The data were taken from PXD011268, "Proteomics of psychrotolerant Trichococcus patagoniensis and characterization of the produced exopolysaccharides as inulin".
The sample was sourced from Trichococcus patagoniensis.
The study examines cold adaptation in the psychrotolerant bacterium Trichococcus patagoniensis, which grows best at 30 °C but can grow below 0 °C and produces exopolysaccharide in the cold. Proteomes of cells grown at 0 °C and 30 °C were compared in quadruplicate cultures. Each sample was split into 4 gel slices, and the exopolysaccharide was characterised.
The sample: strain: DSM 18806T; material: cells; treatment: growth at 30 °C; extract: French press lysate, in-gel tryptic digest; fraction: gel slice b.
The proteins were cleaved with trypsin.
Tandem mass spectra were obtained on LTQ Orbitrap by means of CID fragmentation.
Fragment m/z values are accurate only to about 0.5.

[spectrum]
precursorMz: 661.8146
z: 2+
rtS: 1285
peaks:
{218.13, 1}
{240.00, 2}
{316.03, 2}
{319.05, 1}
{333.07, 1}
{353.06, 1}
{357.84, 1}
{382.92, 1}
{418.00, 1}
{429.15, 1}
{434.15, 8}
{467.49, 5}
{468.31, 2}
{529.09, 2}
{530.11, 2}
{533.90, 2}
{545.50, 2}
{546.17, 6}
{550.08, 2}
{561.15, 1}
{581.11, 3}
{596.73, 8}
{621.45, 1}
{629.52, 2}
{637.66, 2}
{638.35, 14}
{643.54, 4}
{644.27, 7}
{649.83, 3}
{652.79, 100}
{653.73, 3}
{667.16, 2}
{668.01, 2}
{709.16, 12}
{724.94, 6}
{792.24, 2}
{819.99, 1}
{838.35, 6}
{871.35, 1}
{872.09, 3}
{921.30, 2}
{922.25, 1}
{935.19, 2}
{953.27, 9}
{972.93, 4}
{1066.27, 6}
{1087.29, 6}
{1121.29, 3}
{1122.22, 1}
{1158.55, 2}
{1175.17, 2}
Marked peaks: y4+ (434.15) | y5+ +F (581.11) | y6+ +G (638.35) | y7+ +A (709.16) | y8+ +E (838.35) | y9+ +D (953.27) | y10+ +L (1066.27) | y9-H2O+ (935.19) | b2-NH3+ (240.00) | b10-H2O+ (1087.29) | precursor-H2O++ (652.79)
Best hit: QQLDEAGFTDAK
Posterior probability: 0.99
PTMs: none
Chemical formula: C56H87N15O22
Calculated monoisotopic mass: 1321.6150 Da
Error: -0.3 ppm
Explained intensity: 63%
Cleavages seen: 7 of 11
Neutral mass: 1321.615 Da
Residues the ladder does not order: T9-K12